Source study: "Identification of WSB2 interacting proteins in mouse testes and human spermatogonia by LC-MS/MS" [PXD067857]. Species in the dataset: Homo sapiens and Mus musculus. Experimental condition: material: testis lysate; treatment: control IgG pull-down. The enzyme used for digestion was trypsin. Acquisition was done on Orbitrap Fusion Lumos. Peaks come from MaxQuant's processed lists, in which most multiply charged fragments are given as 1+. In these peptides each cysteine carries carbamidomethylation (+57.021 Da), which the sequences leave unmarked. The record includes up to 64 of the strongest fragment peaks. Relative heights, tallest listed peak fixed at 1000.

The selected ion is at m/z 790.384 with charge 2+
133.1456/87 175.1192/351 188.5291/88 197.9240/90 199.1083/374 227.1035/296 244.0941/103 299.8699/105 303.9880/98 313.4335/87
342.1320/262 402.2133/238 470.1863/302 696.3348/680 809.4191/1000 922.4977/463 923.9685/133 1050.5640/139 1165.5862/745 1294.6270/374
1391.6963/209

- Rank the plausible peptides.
  STPEDQILYQTER (0.99)

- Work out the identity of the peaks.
  y1 175.1192; int. TP 199.1083; int. PE 227.1035; int. DQ 244.0941; int. PED 342.1320; int. PEDQ 470.1863; y5 696.3348; y6 809.4191; y7 922.4977; y8 1050.5640; y9 1165.5862; y10 1294.6270; y11 1391.6963